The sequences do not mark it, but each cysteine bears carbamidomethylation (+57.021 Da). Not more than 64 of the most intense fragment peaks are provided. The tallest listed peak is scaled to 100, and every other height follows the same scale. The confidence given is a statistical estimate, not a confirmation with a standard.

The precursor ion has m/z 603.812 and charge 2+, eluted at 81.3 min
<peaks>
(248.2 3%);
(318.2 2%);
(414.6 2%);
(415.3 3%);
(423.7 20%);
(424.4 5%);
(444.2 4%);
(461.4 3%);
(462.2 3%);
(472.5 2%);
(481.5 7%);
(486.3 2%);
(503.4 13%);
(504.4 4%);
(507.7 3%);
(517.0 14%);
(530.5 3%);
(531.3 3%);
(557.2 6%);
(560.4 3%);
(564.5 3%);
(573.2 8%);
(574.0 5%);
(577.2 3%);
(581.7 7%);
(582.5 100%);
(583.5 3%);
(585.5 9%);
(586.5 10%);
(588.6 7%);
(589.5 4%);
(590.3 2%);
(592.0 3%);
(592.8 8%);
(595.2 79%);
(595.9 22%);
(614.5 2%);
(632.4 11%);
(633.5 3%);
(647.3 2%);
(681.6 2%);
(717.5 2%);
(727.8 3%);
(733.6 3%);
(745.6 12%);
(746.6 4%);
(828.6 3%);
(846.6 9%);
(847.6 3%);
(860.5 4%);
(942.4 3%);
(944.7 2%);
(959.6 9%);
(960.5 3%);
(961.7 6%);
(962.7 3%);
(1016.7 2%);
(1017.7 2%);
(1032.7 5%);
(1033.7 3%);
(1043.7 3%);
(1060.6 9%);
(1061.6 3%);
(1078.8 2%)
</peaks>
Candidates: {"(carb)-MADTLERVTK": "90%"}
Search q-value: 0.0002
Organism: Bacillus subtilis
Precursor neutral mass: 1205.609 Da
Stretches of unproven order: none
Labelled peaks: 248.2 y2, 423.7 y7^2+, 444.2 b4-H2O, 486.3 y4-NH3, 503.4 y4, 504.4 y4 isotope, 517.0 y9^2+, 595.2 p-H2O^2+, 614.5 y5-H2O, 632.4 y5, 633.5 y5 isotope, 745.6 y6, 746.6 y6 isotope, 828.6 y7-H2O, 846.6 y7, 847.6 y7 isotope, 860.5 b7, 942.4 b8-NH3, 944.7 y8-NH3, 959.6 b8, 960.5 b8 isotope, 961.7 y8, 962.7 y8 isotope, 1032.7 y9, 1033.7 y9 isotope, 1043.7 b9-NH3, 1060.6 b9, 1061.6 b9 isotope

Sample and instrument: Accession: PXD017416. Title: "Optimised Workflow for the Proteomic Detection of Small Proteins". The biological source of the sample is Bacillus subtilis subsp. subtilis str. 168. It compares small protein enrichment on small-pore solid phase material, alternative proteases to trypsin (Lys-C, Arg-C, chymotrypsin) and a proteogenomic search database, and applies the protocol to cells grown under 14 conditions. Proteins were proteolysed with trypsin. Tandem mass spectra were obtained by CID. Fragment masses are of low resolution, good to about 0.5 m/z.